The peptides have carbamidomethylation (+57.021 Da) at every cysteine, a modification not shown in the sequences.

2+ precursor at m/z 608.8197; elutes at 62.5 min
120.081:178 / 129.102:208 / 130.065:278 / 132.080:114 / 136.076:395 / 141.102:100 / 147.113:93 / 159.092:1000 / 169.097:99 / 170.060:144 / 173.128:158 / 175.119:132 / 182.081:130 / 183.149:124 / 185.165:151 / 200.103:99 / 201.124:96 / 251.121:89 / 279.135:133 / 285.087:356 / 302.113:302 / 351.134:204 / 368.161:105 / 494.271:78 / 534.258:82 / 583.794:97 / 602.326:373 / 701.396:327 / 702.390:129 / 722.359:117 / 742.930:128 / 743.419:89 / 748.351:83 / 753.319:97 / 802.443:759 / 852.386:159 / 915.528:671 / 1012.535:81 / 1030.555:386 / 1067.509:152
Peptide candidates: {"WDLTVNELAR": "99%"}
Theoretical neutral mass: 1215.6248 Da | Precursor error: +0.0 ppm | Matched intensity: 50% | Cleavages seen: 6 of 9 | Observed mass: 1215.625 Da
Ions assigned: 159.09 Imm-W | 173.13 TV-CO internal | 175.12 y1 | 201.12 TV internal | 302.11 b2 | 602.33 y5 | 701.40 y6 | 802.44 y7 | 915.53 y8 | 1012.54 y9-H2O | 1030.56 y9

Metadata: Proteins were digested with trypsin. Instrument = Q Exactive; fragmentation = HCD.